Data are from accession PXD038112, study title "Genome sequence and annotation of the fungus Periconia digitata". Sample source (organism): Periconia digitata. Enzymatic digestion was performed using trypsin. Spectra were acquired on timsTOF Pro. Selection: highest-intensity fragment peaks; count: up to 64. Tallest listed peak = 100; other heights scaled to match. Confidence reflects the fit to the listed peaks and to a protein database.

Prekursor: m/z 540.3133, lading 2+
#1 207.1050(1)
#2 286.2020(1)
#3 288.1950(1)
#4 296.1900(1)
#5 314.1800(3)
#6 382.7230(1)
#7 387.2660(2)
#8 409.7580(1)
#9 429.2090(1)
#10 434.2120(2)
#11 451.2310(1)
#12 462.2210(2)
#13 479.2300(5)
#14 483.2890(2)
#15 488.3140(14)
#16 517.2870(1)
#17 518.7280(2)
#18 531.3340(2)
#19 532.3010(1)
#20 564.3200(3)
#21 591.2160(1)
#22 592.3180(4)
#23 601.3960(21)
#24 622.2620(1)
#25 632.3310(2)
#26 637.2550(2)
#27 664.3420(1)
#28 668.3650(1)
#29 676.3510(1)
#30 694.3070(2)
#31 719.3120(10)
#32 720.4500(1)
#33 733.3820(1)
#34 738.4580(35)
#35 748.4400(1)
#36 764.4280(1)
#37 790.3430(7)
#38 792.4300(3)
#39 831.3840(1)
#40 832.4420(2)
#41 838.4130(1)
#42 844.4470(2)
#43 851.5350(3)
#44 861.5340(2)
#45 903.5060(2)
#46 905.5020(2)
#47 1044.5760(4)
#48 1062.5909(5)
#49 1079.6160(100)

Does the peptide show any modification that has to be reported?
The answer is no.

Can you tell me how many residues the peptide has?
The peptide is 10 residues long.

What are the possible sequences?
GGNLHLTVIR (99%)

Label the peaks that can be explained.
288.1950 (y(2)); 387.2660 (y(3)); 479.2300 (b(5)); 483.2890 (y(8)^2); 488.3140 (y(4)); 564.3200 (a(6)); 592.3180 (b(6)); 601.3960 (y(5)); 720.4500 (y(6)-H2O); 738.4580 (y(6)); 764.4280 (a(8)); 792.4300 (b(8)); 851.5350 (y(7)); 905.5020 (b(9)); 1079.6160 (p)

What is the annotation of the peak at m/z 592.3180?
Identity of m/z 592.3180: b(6) - the first 6 residues (GGNLHL), charge 1+.